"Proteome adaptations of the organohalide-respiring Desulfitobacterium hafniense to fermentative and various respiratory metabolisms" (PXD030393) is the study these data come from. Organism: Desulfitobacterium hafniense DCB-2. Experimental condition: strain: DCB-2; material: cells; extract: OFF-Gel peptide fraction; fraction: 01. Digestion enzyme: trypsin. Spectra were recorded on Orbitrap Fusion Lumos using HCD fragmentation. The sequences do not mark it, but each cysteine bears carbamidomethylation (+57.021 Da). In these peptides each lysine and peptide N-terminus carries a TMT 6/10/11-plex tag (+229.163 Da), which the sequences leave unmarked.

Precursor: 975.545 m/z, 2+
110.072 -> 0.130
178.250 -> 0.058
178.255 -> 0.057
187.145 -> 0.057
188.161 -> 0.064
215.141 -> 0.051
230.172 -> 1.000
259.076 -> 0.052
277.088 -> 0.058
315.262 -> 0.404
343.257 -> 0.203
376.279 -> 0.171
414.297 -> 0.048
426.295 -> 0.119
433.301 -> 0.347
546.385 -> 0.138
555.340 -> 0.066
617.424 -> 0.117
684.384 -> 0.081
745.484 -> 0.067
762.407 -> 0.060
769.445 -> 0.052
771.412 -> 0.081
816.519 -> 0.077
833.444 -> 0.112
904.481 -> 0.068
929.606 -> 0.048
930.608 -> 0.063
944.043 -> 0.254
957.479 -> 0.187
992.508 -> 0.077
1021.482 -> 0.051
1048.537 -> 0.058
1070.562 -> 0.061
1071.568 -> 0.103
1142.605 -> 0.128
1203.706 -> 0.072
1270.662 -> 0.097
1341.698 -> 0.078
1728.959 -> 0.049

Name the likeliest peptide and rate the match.
- IM(+15.99)EESGELAQAIGK (prob. 99%)

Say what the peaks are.
cleaved tag = 230.172, a1+ = 315.262, y2+ = 433.301, b1+ = 343.257, b7-CH4SO+ = 957.479, y1+ = 376.279, y3+ = 546.385, b2-CH4SO+ = 426.295, y4+ = 617.424, b5-CH4SO+ = 771.412, b4-CH4SO+ = 684.384, y6+ = 816.519, y5+ = 745.484, b3-CH4SO+ = 555.340, b8-CH4SO+ = 1070.562, b7+ = 1021.482, y7+ = 929.606

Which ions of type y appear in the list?
y1, y2, y3, y4, y5, y6 and y7.